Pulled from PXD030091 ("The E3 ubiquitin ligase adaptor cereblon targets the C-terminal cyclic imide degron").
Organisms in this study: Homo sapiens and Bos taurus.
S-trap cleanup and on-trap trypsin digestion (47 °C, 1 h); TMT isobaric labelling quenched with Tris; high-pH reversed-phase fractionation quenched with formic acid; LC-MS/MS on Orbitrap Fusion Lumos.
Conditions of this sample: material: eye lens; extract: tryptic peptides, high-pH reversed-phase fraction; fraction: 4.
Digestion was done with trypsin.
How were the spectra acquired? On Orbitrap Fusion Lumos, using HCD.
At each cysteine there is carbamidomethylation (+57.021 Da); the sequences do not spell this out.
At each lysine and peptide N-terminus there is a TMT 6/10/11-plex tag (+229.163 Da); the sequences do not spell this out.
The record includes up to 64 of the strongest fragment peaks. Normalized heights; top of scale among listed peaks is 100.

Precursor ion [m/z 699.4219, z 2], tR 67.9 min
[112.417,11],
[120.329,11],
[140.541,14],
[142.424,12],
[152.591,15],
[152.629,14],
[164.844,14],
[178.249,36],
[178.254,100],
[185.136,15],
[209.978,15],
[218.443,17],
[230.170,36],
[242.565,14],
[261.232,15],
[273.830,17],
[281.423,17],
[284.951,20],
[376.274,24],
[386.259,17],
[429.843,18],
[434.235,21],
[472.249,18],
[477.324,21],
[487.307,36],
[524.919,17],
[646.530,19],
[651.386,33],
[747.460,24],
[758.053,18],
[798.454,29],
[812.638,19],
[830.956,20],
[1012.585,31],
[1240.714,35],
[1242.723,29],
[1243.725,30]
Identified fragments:
* 376.274 = y1 +K
* 477.324 = y2 +T
* 651.386 = y4 +SS
* 798.454 = y5 +F
* 1012.585 = y7 +TL
* 386.259 = b2 +GV
* 487.307 = b3 +T
* 747.460 = b5 +LF
* 230.170 = intact tag
Call: GVTLFSSTK
Conf.: confident, 99%
Modified residues: only the fixed ones | Molecular formula: C58[13C]8H110N12[15N]2O18 | Monoisotopic mass: 1396.8332 Da | Error: -2.8 ppm | Explained intensity: 30% | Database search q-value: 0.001 | Observed mass: 1396.829 Da | Stretches of unproven order: G1-V2